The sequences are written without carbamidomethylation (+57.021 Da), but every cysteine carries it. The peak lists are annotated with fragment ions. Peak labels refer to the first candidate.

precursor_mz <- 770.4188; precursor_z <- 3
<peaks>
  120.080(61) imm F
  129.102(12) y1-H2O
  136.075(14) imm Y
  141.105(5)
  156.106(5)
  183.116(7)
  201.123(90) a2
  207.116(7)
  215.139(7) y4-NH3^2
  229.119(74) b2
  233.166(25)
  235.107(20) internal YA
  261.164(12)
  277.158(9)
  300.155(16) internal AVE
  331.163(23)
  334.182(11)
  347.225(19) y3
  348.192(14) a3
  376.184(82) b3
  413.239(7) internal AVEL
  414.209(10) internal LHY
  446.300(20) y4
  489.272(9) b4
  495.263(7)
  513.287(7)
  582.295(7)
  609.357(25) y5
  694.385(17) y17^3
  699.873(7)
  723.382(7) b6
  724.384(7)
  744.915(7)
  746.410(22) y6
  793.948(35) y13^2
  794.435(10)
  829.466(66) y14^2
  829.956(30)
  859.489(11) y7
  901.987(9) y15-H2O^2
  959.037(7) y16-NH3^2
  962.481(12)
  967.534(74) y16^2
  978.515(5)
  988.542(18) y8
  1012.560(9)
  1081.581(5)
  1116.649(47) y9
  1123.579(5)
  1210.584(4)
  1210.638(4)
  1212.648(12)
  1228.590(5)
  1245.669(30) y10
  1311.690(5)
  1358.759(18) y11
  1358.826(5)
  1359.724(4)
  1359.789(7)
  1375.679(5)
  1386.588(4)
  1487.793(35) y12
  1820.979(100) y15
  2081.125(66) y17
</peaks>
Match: DLFLYAVELEKELHYVSLK
Probability correct: 0.99
Mods: none; Monoisotopic mass: 2308.2355 Da; Mass error: -0.4 ppm; Share of listed intensity explained: 79%; Bond coverage: 15 of 18; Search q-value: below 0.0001; Observed mass: 2308.235 Da; Residues the ladder does not order: D1-L2, S17-K19

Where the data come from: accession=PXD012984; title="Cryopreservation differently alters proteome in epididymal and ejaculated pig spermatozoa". The sample analysed here came from Sus scrofa domesticus. Experimental condition: material: spermatozoa. The sample was digested using trypsin. The experiment used TripleTOF 5600 as its mass spectrometer.